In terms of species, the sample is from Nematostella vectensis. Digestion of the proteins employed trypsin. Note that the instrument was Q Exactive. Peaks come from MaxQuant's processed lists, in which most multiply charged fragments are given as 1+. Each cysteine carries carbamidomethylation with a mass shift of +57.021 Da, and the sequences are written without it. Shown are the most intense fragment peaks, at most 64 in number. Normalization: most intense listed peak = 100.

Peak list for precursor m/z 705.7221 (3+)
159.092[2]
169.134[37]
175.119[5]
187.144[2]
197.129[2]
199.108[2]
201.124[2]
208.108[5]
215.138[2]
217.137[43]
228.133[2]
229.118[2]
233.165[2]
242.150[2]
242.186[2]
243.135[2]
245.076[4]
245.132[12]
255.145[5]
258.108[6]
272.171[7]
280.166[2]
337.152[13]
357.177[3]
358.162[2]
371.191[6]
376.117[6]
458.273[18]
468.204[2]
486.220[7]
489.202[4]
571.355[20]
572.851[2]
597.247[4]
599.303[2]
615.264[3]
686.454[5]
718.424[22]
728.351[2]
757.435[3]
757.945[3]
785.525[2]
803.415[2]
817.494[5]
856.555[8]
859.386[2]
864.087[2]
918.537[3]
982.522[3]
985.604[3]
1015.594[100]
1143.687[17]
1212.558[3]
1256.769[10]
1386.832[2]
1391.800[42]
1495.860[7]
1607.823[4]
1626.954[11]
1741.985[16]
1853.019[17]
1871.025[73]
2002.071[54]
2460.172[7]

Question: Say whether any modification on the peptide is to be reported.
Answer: No modification to report.

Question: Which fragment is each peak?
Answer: 175.119 (y_1), 272.171 (y_2), 458.273 (y_4), 571.355 (y_5), 718.424 (y_6), 817.494 (y_7), 918.537 (y_8), 1015.594 (y_9), 1143.687 (y_10), 1256.769 (y_11), 757.435 (y_13^2), 1626.954 (y_14), 1741.985 (y_15), 1871.025 (y_16), 2002.071 (y_17), 245.132 (b_2), 489.202 (b_4), 859.386 (b_7), 255.145 (y_2-NH3), 1495.860 (y_13-H2O), 1853.019 (y_16-H2O), 217.137 (a_2), 169.134 (int. VP-CO), 197.129 (int. VP), 199.108 (int. PT), 201.124 (int. TV), 215.138 (int. EL-CO), 229.118 (int. DL), 242.150 (int. LQ), 242.186 (int. LK), 243.135 (int. EL), 245.076 (int. ED), 258.108 (int. QE), 357.177 (int. DLQ), 358.162 (int. EDL), 371.191 (int. LQE), 376.117 (int. MED), 486.220 (int. EDLQ)

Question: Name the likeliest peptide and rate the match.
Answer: IMEDLQELKPTVFISVPR
Estimated confidence: near certain, 99%
Could also be: none in contention

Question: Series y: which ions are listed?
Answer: y1, y2, y4, y5, y6, y7, y8, y9, y10, y11, y13, y14, y15, y16 and y17.

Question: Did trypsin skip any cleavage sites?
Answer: Missed cleavages: none.

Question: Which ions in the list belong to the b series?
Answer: b2, b4 and b7.